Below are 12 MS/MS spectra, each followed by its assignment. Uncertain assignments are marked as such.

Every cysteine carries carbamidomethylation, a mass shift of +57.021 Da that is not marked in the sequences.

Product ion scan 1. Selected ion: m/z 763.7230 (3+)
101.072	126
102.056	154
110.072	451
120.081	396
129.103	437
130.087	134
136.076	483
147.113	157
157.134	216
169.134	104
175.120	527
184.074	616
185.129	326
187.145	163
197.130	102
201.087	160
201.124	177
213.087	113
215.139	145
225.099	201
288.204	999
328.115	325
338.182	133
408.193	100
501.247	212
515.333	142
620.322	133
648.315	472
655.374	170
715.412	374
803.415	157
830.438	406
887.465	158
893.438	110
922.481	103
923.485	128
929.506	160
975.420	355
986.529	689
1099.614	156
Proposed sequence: HSLYFPDDITLGVDAENLIR via the M+1 peak
Chance of being right: 0.99
Modified residues: none | Bond coverage: 13 of 19 | Source protein: Serine/threonine-protein kinase cot-1 (cot-1, P38679) | Measured neutral mass: 2288.147 Da (M+1 peak)
Peaks accounted for:
| m/z | ion |
|---|---|
| 102.06 | imm. E |
| 110.07 | imm. H |
| 120.08 | imm. F |
| 136.08 | imm. Y |
| 175.12 | y1 |
| 187.15 | int IT-28 |
| 197.13 | int IT-18 |
| 201.09 | int AE |
| 201.12 | int SL |
| 213.09 | int PD |
| 215.14 | int IT |
| 225.10 | b2 |
| 288.20 | y2 |
| 328.12 | int PDD |
| 338.18 | b3 |
| 408.19 | int YFP |
| 501.25 | b4 |
| 515.33 | y4 |
| 620.32 | a5 |
| 648.32 | b5 |
| 715.41 | y6 |
| 830.44 | y7 |
| 929.51 | y8 |
| 975.42 | b8 |
| 986.53 | y9 |
| 1099.61 | y10 |

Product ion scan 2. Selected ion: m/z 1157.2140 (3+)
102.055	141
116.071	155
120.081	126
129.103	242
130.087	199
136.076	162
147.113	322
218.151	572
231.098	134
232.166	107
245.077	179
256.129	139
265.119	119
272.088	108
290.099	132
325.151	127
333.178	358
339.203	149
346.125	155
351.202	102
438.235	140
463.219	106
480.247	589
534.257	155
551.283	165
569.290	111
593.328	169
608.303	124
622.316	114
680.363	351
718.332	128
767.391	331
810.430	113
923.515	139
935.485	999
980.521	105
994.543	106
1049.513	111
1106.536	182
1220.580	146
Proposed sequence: ASE[Methyl]GPLAGILAYTEDEVVSSDMNGNPASSIFDAK
Chance of being right: 0.35
Measured neutral mass: 3468.620 Da
Peaks accounted for:
| m/z | ion |
|---|---|
| 102.06 | imm. E |
| 120.08 | imm. F |
| 129.10 | y1-18 |
| 130.09 | y1-17 |
| 136.08 | imm. Y |
| 147.11 | y1 |
| 218.15 | y2 |
| 231.10 | int SE[Methyl] |
| 245.08 | int ED |
| 256.13 | int PAS |
| 265.12 | int YT |
| 272.09 | int SSD-18 |
| 290.10 | int SSD |
| 333.18 | y3 |
| 339.20 | int GPLA |
| 346.13 | int TED |
| 463.22 | y4-17 |
| 480.25 | y4 |
| 551.28 | b6-18 |
| 569.29 | b6 |
| 593.33 | y5 |
| 622.32 | b7-18 |
| 680.36 | y6 |
| 767.39 | y7 |
| 810.43 | b9 |
| 923.52 | b10 |
| 935.49 | y9 |
| 994.54 | b11 |
| 1049.51 | y10 |
| 1106.54 | y11 |
| 1220.58 | y12 |

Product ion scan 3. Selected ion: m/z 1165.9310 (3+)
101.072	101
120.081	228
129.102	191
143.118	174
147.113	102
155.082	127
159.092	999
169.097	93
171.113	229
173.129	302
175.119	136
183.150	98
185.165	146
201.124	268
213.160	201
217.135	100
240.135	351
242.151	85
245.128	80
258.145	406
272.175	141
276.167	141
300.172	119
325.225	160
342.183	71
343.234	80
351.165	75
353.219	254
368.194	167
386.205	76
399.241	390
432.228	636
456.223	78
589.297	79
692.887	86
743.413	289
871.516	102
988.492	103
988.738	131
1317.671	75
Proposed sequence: GLSIQPPFNSLASSLVSEPSS[Phospho]PSFIKPTIPGMK via the M+2 peak
Chance of being right: 0.40
Competing matches: GLSIQPPFNSLASSLVSEPSSPS[Phospho]FIKPTIPGMK via the M+2 peak (confidence 0.15)
Measured neutral mass: 3494.771 Da (M+2 peak)
Peaks accounted for under the best match:
| m/z | ion |
|---|---|
| 101.07 | imm. Q |
| 120.08 | imm. F |
| 129.10 | y1-18 |
| 143.12 | a2 |
| 147.11 | y1 |
| 171.11 | b2 |
| 240.14 | b3-18 |
| 258.15 | b3 |
| 342.18 | int PPF |
| 353.22 | b4-18 |
| 386.21 | int NSLA |
| 432.23 | y4 |
| 456.22 | int PPFN |
| 692.89 | y13-98^2 |
| 743.41 | y7 |
| 871.52 | y8 |

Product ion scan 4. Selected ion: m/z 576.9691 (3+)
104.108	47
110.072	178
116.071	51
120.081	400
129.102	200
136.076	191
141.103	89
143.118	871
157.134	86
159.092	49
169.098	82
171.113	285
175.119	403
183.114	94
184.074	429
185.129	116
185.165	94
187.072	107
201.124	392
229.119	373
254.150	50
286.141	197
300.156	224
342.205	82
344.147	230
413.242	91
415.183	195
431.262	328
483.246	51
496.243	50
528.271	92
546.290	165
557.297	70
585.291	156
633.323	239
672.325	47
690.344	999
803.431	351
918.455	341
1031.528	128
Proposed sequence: GIDLDALLDLGSDE[Methyl]LR
Chance of being right: 0.85
Modified residues: methylation on E14 | Mass error: -5.0 ppm | Bond coverage: 10 of 15 | Source protein: Ribosomal protein S12 (NCU00971, Q7SGF1) | Measured neutral mass: 1727.885 Da
Peaks accounted for:
| m/z | ion |
|---|---|
| 143.12 | a2 |
| 157.13 | int AL-28 |
| 171.11 | b2 |
| 175.12 | y1 |
| 185.13 | int AL |
| 187.07 | int DA |
| 201.12 | int ID-28 |
| 229.12 | int ID |
| 286.14 | b3 |
| 300.16 | int LDA |
| 342.21 | int IDL |
| 344.15 | int DLD |
| 413.24 | int LDAL |
| 415.18 | int DLDA |
| 431.26 | y3 |
| 496.24 | b5-18 |
| 546.29 | y4 |
| 557.30 | a6 |
| 585.29 | b6 |
| 633.32 | y5 |
| 690.34 | y6 |
| 803.43 | y7 |
| 918.46 | y8 |

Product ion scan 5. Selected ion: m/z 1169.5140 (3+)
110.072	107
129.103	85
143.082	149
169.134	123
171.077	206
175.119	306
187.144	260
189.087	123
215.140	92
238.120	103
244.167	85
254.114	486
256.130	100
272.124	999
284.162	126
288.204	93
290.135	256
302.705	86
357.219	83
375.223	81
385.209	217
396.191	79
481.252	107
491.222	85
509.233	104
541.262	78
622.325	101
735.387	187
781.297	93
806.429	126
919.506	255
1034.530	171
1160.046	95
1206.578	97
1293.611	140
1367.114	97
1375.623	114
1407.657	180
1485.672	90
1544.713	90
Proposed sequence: TSTISS[Phospho]VGTGTDTATNTATNHNSGDDLASCTVLR via the M+1 peak
Chance of being right: 0.55
Competing matches: TSTIS[Phospho]SVGTGTDTATNTATNHNSGDDLASCTVLR via the M+1 peak (confidence 0.20)
Measured neutral mass: 3505.520 Da (M+1 peak)
Peaks accounted for under the best match:
| m/z | ion |
|---|---|
| 110.07 | imm. H |
| 171.08 | b2-18 |
| 175.12 | y1 |
| 187.14 | int TI-28 |
| 189.09 | b2 |
| 215.14 | int TI |
| 272.12 | b3-18 |
| 288.20 | y2 |
| 290.14 | b3 |
| 385.21 | b4-18 |
| 735.39 | y6 |
| 806.43 | y7 |
| 919.51 | y8 |
| 1034.53 | y9 |
| 1160.05 | y22^2 |
| 1206.58 | y11 |
| 1293.61 | y12 |
| 1367.11 | y27-17^2 |
| 1375.62 | y27^2 |
| 1407.66 | y13 |
| 1544.71 | y14 |

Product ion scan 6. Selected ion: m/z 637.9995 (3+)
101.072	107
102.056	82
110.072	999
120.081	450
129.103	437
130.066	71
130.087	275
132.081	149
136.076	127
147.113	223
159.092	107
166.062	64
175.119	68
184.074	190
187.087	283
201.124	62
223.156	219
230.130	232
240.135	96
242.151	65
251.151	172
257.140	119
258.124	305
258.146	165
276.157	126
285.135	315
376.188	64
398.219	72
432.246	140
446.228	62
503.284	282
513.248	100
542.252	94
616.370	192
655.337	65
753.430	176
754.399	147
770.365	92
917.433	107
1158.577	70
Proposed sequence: AWFHIDFLQHLAGVEK via the M+1 peak
Chance of being right: 0.90
Competing matches: AWFHIDFLQ[Deamidated]HLAGVEK (confidence 0.10)
Modified residues: none | Bond coverage: 11 of 15 | Source protein: Methionine synthase (NCU10020, Q7S0I6) | Measured neutral mass: 1910.977 Da (M+1 peak)
Peaks accounted for under the best match:
| m/z | ion |
|---|---|
| 101.07 | imm. Q |
| 102.06 | imm. E |
| 110.07 | imm. H |
| 120.08 | imm. F |
| 129.10 | y1-18 |
| 130.07 | y2-17^2 |
| 130.09 | y1-17 |
| 147.11 | y1 |
| 159.09 | imm. W |
| 223.16 | int HI-28 |
| 230.13 | a2 |
| 242.15 | int LQ |
| 251.15 | int HI |
| 257.14 | int FH-28 |
| 258.12 | b2 |
| 258.15 | y2-18 |
| 276.16 | y2 |
| 285.14 | int FH |
| 376.19 | int IDF |
| 398.22 | int FHI |
| 432.25 | y4 |
| 503.28 | y5 |
| 513.25 | int FHID |
| 542.25 | b4 |
| 616.37 | y6 |
| 655.34 | b5 |
| 753.43 | y7 |
| 770.37 | b6 |
| 917.43 | b7 |
| 1158.58 | b9 |

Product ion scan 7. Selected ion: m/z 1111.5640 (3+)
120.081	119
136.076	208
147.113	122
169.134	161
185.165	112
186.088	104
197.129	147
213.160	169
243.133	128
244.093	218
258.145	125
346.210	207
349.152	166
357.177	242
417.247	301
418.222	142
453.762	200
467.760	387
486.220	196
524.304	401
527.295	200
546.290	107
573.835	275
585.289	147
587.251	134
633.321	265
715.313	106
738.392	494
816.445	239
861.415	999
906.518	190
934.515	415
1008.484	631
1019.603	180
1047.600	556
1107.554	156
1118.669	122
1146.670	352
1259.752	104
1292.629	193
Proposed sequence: AAIRDPNPVIVLENELMYGQVFPMSEAAQK via the M+2 peak
Chance of being right: 0.95
Competing matches: AAIRDPNPVIVLEN[Deamidated]ELMYGQVFPMSEAAQK via the M+1 peak (confidence 0.05)
Modified residues: none | Bond coverage: 17 of 29 | Source protein: Pyruvate dehydrogenase E1 component subunit beta (ace-3, Q1K937) | Measured neutral mass: 3331.670 Da (M+2 peak)
Peaks accounted for under the best match:
| m/z | ion |
|---|---|
| 120.08 | imm. F |
| 136.08 | imm. Y |
| 147.11 | y1 |
| 169.13 | int PV-28 |
| 185.17 | int VI-28 |
| 186.09 | int GQ |
| 197.13 | int PV |
| 213.16 | int VI |
| 243.13 | int LE |
| 244.09 | int EN |
| 258.15 | y2-17 |
| 346.21 | y3 |
| 349.15 | int YGQ |
| 357.18 | int LEN |
| 417.25 | y4 |
| 418.22 | b8^2 |
| 467.76 | b9^2 |
| 486.22 | int LENE |
| 524.30 | b10^2 |
| 527.30 | b5 |
| 546.29 | y5 |
| 573.84 | b11^2 |
| 587.25 | int PMSEAA |
| 633.32 | y6 |
| 738.39 | b7 |
| 816.45 | b15^2 |
| 861.42 | y8 |
| 906.52 | a9 |
| 934.52 | b9 |
| 1008.48 | y9 |
| 1019.60 | a10 |
| 1047.60 | b10 |
| 1107.55 | y10 |
| 1118.67 | a11 |
| 1146.67 | b11 |
| 1259.75 | b12 |
| 1292.63 | y12 |

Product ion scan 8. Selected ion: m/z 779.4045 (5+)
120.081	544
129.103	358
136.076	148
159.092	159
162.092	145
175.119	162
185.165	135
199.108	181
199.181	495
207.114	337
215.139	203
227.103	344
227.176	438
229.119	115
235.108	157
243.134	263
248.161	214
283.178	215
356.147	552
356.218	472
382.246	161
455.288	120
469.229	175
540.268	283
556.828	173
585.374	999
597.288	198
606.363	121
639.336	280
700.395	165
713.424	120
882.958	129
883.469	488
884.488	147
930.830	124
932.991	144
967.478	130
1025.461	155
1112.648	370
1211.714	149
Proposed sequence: FSPEEIAVIDPAQYHHYQPGWTLVGGGLKDPLSLR via the M+2 peak
Chance of being right: 0.55
Measured neutral mass: 3891.986 Da (M+2 peak)
Peaks accounted for:
| m/z | ion |
|---|---|
| 120.08 | imm. F |
| 136.08 | imm. Y |
| 159.09 | imm. W |
| 175.12 | y1 |
| 207.11 | a2 |
| 235.11 | b2 |
| 356.15 | int PEE |
| 469.23 | int PEEI |
| 540.27 | int PEEIA |
| 556.83 | y11^2 |
| 585.37 | y5 |
| 606.36 | y12^2 |
| 639.34 | int PEEIAV |
| 700.40 | y6 |
| 713.42 | y14^2 |
| 930.83 | y25^3 |
| 1112.65 | y11 |
| 1211.71 | y12 |

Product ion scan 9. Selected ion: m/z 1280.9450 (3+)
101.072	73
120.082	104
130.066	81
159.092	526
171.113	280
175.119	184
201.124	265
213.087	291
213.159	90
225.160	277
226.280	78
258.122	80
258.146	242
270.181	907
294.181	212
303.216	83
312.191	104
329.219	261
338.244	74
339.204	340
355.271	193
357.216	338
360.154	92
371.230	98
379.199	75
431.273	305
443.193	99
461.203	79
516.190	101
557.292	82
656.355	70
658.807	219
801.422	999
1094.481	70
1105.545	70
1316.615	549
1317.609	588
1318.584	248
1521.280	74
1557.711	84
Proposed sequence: LGVLSPDFTPNYTNEFLDWALQPESSDPTGDQKR via the M+3 peak
Chance of being right: 0.30
Competing matches: LGVLSPDFTPNYTN[Deamidated]EFLDWALQPESSDPTGDQKR via the M+2 peak (confidence 0.15); LGVLSPDFTPN[Deamidated]YTNEFLDWALQPESSDPTGDQKR via the M+2 peak (confidence 0.10)
Measured neutral mass: 3839.813 Da (M+3 peak)
Peaks accounted for under the best match:
| m/z | ion |
|---|---|
| 101.07 | imm. Q |
| 120.08 | imm. F |
| 159.09 | imm. W |
| 171.11 | b2 |
| 175.12 | y1 |
| 201.12 | int LS |
| 213.09 | int PD |
| 213.16 | int VL |
| 258.12 | int WA |
| 270.18 | b3 |
| 303.22 | y2 |
| 339.20 | int LQP |
| 357.22 | int GVLS |
| 360.15 | int PDF |
| 431.27 | y3 |
| 461.20 | int PDFT |
| 658.81 | y12^2 |
| 801.42 | y7 |
| 1316.62 | y12 |
| 1317.61 | y12 13C |

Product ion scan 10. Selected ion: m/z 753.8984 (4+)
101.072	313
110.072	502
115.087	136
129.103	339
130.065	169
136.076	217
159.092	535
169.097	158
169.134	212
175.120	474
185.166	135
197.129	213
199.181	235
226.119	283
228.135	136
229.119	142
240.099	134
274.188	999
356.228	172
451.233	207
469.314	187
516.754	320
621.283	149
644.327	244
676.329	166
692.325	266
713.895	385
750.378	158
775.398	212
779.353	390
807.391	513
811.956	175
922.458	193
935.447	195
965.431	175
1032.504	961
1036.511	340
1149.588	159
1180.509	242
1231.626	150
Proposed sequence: EAIHLADKHNLIAPVVEQPQYNAFHR via the M+2 peak
Chance of being right: 0.90
Modified residues: none | Bond coverage: 9 of 25 | Source protein: Voltage-gated potassium channel beta-2 subunit (NCU02887, Q7SHL7) | Measured neutral mass: 3011.564 Da (M+2 peak)
Peaks accounted for:
| m/z | ion |
|---|---|
| 101.07 | imm. Q |
| 110.07 | imm. H |
| 136.08 | imm. Y |
| 169.10 | int AP |
| 169.13 | int PV-28 |
| 175.12 | y1 |
| 197.13 | int PV |
| 226.12 | b4^2 |
| 228.14 | int NL |
| 229.12 | int VE |
| 451.23 | b4 |
| 516.75 | y8^2 |
| 644.33 | y5 |
| 713.90 | b13^2 |
| 750.38 | b7 |
| 807.39 | y6 |
| 811.96 | b15^2 |
| 935.45 | y7 |
| 1032.50 | y8 |

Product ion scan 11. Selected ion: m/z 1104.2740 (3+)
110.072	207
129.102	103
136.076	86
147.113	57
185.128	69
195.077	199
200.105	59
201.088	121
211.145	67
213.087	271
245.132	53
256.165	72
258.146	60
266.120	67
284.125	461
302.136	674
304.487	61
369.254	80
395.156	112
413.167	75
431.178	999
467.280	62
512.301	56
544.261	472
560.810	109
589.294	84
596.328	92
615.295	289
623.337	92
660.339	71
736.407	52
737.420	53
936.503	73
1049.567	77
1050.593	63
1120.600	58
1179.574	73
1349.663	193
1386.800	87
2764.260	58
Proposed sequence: MILHQIEALAAAGVTDIVLAVNYRPEIMEK via the M+2 peak
Chance of being right: 0.90
Modified residues: none | Bond coverage: 10 of 29 | Source protein: Mannose-1-phosphate guanyltransferase (mpg-1, Q7RVR8) | Measured neutral mass: 3309.800 Da (M+2 peak)
Peaks accounted for:
| m/z | ion |
|---|---|
| 110.07 | imm. H |
| 129.10 | y1-18 |
| 136.08 | imm. Y |
| 147.11 | y1 |
| 245.13 | b2 |
| 256.17 | int ALA |
| 258.15 | y2-18 |
| 560.81 | b10^2 |
| 596.33 | b11^2 |
| 623.34 | b5 |
| 736.41 | b6 |
| 936.50 | b8 |
| 1049.57 | b9 |
| 1120.60 | b10 |
| 1179.57 | y9 |
| 1349.66 | y11 |

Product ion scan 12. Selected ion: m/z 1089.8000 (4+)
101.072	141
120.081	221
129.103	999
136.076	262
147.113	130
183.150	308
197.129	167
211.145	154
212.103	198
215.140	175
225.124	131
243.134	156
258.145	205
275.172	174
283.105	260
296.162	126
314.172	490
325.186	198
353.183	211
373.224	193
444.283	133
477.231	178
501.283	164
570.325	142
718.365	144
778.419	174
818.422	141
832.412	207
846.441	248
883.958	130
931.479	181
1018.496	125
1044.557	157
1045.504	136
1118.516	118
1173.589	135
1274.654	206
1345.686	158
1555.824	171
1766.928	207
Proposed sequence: KVNIDFEPFKPINTSLYLCDNKFHTEALAELLDSDQK via the M+3 peak
Chance of being right: 0.40
Competing matches: KVNIDFEPFKPINTSLYLCDN[Deamidated]KFHTEALAELLDSDQK via the M+2 peak (confidence 0.10); KVNIDFEPFKPIN[Deamidated]TSLYLCDNKFHTEALAELLDSDQK via the M+2 peak (confidence 0.10)
Measured neutral mass: 4355.171 Da (M+3 peak)
Peaks accounted for under the best match:
| m/z | ion |
|---|---|
| 101.07 | imm. Q |
| 120.08 | imm. F |
| 129.10 | y1-18 |
| 136.08 | imm. Y |
| 147.11 | y1 |
| 211.15 | b2-17 |
| 258.15 | y2-17 |
| 275.17 | y2 |
| 296.16 | int EAL-18 |
| 314.17 | int EAL |
| 325.19 | b3-17 |
| 373.22 | int PFK |
| 477.23 | y4 |
| 570.33 | b5 |
| 818.42 | y7 |
| 846.44 | b7 |

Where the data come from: Derived from Neurospora crassa. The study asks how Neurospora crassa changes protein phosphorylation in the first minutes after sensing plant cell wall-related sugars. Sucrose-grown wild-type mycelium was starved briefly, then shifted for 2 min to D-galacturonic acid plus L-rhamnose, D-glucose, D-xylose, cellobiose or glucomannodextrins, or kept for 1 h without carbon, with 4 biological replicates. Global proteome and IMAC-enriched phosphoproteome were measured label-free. The digestion used trypsin. Measurements were performed with Q Exactive as the instrument.